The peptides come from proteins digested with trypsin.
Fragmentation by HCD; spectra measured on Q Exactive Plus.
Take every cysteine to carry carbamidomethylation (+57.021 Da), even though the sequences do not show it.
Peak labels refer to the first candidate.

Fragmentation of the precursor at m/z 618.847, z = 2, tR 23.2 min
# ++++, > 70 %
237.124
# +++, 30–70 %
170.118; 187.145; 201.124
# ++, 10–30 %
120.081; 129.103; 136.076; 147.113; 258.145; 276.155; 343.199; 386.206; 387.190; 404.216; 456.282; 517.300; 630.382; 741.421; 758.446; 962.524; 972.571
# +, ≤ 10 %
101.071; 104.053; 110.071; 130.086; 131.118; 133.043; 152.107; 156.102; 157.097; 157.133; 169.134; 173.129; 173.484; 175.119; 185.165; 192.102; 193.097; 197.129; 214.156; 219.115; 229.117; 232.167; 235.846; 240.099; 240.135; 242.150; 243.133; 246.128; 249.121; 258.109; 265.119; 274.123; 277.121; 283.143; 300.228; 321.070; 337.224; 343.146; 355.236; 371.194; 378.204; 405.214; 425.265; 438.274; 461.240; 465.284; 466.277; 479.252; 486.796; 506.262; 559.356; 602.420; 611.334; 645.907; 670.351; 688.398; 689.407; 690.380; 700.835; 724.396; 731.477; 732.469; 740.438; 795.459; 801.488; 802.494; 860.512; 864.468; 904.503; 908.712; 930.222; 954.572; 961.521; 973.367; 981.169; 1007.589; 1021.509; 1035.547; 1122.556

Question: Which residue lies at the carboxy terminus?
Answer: Lysine [K].

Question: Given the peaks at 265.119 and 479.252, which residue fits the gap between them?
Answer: Difference 214.133, in line with lysine (K) with hydroxyisobutyrylation (residue mass 214.132).

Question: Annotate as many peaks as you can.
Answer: 147.113 (y1), 276.155 (y2), 404.216 (y3), 517.300 (y4), 630.382 (y5), 758.446 (y6), 972.571 (y7), 486.796 (y7^2), 265.119 (b2), 479.252 (b3), 961.521 (b7), 129.103 (y1-H2O), 130.086 (y1-NH3), 258.145 (y2-H2O), 386.206 (y3-H2O), 387.190 (y3-NH3), 740.438 (y6-H2O), 741.421 (y6-NH3), 954.572 (y7-H2O), 461.240 (b3-H2O), 237.124 (a2), 214.156 (internal QL-CO), 240.099 (internal QE-H2O), 242.150 (internal QL), 258.109 (internal QE), 343.199 (internal K[hydroxyisobutyryl]Q), 355.236 (internal QLL), 371.194 (internal LQE), 378.204 (internal YK[hydroxyisobutyryl]), 456.282 (internal K[hydroxyisobutyryl]QL), 506.262 (internal YK[hydroxyisobutyryl]Q), 101.071 (immonium Q), 136.076 (immonium Y)

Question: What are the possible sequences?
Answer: TYK[hydroxyisobutyryl]QLLQEK
Match probability: 90%

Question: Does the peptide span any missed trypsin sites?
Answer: No missed cleavages.